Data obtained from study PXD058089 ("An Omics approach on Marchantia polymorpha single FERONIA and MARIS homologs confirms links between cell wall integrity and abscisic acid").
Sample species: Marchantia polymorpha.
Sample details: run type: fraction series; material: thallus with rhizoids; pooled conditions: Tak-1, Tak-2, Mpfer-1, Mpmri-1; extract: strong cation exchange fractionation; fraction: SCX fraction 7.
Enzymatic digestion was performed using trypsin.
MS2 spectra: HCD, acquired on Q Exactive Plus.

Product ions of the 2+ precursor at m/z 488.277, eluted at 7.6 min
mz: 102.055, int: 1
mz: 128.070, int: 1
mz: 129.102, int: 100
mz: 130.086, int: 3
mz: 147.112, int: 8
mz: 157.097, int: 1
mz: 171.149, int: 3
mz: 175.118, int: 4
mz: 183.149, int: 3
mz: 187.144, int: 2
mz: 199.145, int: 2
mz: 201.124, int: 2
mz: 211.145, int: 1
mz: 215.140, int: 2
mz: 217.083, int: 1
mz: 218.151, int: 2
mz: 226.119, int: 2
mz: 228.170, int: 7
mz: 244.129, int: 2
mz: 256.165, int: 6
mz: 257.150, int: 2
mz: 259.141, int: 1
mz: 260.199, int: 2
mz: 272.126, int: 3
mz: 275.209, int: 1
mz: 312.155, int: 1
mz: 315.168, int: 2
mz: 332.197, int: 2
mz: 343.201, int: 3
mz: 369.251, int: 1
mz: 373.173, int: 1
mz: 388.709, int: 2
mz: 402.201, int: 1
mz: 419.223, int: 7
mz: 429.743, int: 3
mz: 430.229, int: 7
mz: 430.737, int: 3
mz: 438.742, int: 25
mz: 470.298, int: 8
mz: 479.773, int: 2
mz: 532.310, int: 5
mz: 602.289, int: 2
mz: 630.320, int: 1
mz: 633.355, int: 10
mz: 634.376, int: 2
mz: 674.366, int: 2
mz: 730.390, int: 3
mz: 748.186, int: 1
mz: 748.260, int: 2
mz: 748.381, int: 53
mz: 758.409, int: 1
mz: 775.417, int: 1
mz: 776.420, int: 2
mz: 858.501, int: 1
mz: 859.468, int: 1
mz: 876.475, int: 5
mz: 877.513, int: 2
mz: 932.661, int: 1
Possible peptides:
1. VKDTLSNAK (0.99)
Elemental formula: C41H74N12O15 | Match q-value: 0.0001 | Order not shown by the fragments: none
Assignments: y1 at 147.11 | y2 at 218.15 | y3 at 332.20 | y4 at 419.22 | y5 at 532.31 | y6 at 633.36 | y7 at 748.38 | y8 at 876.48 | y8++ at 438.74 | b2 at 228.17 | b3 at 343.20 | b7 at 758.41 | y1-H2O at 129.10 | y1-NH3 at 130.09 | y2-NH3 at 201.12 | y3-NH3 at 315.17 | y4-NH3 at 402.20 | y8-H2O++ at 429.74 | y8-NH3++ at 430.23 | b2-NH3 at 211.15 | int. TL-CO at 187.14 | int. TL at 215.14 | int. DT at 217.08 | int. KD at 244.13